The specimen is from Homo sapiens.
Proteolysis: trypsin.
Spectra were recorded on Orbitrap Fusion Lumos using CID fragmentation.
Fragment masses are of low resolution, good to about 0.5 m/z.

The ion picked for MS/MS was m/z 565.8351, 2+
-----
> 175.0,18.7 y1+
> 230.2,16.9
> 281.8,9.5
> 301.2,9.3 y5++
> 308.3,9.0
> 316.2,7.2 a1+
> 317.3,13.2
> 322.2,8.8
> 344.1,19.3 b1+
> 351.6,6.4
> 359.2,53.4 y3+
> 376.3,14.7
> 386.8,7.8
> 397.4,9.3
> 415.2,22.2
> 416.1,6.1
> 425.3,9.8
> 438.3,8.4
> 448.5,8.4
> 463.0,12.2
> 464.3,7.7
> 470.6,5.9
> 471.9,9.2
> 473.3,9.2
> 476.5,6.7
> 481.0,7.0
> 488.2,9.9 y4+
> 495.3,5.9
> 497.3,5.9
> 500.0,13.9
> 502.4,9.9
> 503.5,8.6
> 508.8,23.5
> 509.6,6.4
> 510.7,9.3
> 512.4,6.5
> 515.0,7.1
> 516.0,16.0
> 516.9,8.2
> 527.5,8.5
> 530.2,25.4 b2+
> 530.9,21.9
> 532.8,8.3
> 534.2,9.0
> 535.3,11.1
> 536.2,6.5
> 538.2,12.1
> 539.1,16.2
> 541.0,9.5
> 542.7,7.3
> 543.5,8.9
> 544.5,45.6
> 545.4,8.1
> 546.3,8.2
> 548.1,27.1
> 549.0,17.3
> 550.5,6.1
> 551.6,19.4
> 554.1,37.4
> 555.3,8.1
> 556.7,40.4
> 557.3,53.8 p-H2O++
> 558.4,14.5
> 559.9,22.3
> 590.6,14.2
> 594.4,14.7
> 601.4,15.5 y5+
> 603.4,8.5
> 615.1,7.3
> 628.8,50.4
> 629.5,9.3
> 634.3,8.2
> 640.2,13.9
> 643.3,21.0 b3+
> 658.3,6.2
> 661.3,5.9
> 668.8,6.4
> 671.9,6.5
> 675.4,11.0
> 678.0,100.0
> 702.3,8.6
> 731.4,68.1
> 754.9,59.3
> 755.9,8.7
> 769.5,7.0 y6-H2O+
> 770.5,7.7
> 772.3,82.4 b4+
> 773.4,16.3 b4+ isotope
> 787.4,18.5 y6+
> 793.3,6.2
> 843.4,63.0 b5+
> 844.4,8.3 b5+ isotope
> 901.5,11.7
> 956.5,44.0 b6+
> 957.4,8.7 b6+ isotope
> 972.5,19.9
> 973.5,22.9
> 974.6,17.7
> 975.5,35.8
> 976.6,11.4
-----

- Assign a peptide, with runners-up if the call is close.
  (tmt)-NWIEALR
Match confidence: 99%

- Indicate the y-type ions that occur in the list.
  y1, y3, y4, y5 and y6.

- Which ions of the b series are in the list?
  b1, b2, b3, b4, b5 and b6.

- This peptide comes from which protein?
  TRIO and F-actin-binding protein (TRIOBP, Q9H2D6), residues 1877 to 1883.